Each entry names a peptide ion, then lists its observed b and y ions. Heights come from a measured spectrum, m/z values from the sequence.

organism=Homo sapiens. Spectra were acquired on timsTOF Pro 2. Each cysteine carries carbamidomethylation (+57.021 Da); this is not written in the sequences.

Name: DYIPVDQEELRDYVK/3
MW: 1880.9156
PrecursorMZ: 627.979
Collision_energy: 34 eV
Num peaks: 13
279.098 71 b2
392.182 8 b3
409.245 67 y3
647.817 81 y10^2
697.352 64 y11^2
737.346 29 b12^2
745.878 100 y12^2
793.457 52 y6
802.420 96 y13^2
922.499 45 y7
1051.542 7 y8
1179.600 41 y9
1294.627 40 y10

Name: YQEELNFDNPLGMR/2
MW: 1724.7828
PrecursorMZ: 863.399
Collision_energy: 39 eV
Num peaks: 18
292.129 64 b2
363.181 38 y3
421.172 29 b3
476.265 24 y4
550.214 50 b4
573.318 64 y5
663.298 70 b5
687.361 54 y6
777.341 31 b6
802.388 42 y7
924.410 36 b7
949.456 57 y8
1039.437 29 b8
1063.499 100 y9
1153.480 11 b9
1176.583 40 y10
1305.626 15 y11
1434.668 5 y12

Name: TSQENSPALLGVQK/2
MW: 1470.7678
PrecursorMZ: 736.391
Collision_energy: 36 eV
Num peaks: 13
431.261 73 y4
446.188 62 b4
544.345 40 y5
560.231 75 b5
647.263 82 b6
657.429 21 y6
728.466 42 y7
815.353 52 b8
825.519 100 y8
912.551 61 y9
1026.594 57 y10
1155.637 27 y11
1197.611 35 b12

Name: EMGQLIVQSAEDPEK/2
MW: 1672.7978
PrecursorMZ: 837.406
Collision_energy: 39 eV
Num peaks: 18
261.090 61 b2
318.112 70 b3
373.208 86 y3
446.170 62 b4
488.235 54 y4
559.254 58 b5
617.278 55 y5
672.339 42 b6
688.315 100 y6
771.407 39 b7
775.347 61 y7
899.466 31 b8
903.405 92 y8
986.498 34 b9
1002.474 48 y9
1115.558 36 y10
1228.642 39 y11
1413.722 22 y13

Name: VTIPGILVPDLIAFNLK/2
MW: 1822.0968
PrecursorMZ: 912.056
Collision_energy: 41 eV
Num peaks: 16
314.207 43 b3
374.240 55 y3
411.260 99 b4
468.282 77 b5
521.308 71 y4
581.366 27 b6
592.345 54 y5
694.450 37 b7
705.429 79 y6
793.518 33 b8
818.513 67 y7
1030.593 100 y9
1129.662 41 y10
1242.746 21 y11
1412.851 14 y13
1509.904 62 y14

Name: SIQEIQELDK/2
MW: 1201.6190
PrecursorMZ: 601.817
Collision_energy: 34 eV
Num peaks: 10
262.140 39 y2
329.182 19 b3
375.224 12 y3
458.225 30 b4
504.266 36 y4
571.309 18 b5
632.325 50 y5
745.409 31 y6
874.452 51 y7
1002.510 100 y8